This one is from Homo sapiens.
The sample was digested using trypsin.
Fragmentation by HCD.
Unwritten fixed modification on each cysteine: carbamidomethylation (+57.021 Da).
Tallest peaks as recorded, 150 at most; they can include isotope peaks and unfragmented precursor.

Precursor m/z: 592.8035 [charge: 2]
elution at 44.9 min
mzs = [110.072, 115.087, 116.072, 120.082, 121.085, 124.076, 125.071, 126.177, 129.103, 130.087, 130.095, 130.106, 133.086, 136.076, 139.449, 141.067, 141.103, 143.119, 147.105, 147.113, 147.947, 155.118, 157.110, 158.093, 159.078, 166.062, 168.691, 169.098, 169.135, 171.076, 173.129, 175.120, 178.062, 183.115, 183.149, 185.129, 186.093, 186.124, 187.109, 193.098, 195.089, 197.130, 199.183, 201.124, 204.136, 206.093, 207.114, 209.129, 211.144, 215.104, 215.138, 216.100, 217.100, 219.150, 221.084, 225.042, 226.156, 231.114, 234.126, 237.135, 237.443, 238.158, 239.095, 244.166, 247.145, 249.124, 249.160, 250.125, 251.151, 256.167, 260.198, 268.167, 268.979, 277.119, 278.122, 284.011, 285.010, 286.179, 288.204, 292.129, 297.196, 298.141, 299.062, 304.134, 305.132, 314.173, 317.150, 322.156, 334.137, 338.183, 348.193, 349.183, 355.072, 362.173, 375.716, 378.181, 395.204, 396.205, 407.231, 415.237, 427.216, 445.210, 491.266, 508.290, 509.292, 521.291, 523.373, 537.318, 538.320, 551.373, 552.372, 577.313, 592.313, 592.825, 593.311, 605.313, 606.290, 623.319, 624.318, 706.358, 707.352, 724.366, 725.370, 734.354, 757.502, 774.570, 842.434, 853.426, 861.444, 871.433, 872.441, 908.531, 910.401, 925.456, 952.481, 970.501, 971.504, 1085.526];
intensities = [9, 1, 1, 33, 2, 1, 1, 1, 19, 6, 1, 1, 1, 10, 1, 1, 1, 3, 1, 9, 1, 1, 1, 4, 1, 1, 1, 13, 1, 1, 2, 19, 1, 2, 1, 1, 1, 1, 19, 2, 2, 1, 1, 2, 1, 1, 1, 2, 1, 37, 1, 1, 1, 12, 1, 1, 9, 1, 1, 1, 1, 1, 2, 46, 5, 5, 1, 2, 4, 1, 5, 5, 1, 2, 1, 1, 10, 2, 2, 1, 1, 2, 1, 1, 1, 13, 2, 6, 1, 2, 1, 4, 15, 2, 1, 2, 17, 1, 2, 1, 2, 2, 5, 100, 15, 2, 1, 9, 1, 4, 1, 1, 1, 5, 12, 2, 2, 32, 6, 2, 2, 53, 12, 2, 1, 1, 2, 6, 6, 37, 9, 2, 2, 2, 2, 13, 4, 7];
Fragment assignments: 175.120: y1 +R, 338.183: y2 +Y, 395.204: y3 +G, 508.290: y4 +L, 623.319: y5 +N[+0.9840], 724.366: y6 +T, 871.433: y7 +F, 970.501: y8 +V, 1085.526: y9 +D, 215.104: b2 +VD, 314.173: b3 +V, 157.110: y1-H2O, 158.093: y1-NH3, 378.181: y3-NH3, 491.266: y4-NH3, 606.290: y5-NH3, 706.358: y6-H2O, 853.426: y7-H2O, 427.216: y7-H2O^2, 952.481: y8-H2O, 187.109: a2, 286.179: a3, 219.150: VF-CO internal, 231.114: FT-H2O internal, 247.145: VF internal, 249.124: FT internal, 348.193: VFT internal, 362.173: DVF internal, 120.082: imm(F), 136.076: imm(Y), 121.085: imm(F) iso1, 250.125: FT internal iso1, 396.205: y3 iso1, 509.292: y4 iso1, 624.318: y5 iso1, 725.370: y6 iso1, 872.441: y7 iso1, 971.504: y8 iso1
Potential peptides:
* VDVFTN[+0.9840]LGYR | secure
Mods: deamidation on N6 | Molecular formula: C54H81N13O17 | Calculated monoisotopic mass: 1183.5873 Da | Mass error: +4.3 ppm | Explained intensity: 62% | Source protein: THO complex subunit 6 (THOC6, Q86W42) | Neutral mass: 1183.592 Da | Order taken from the database: none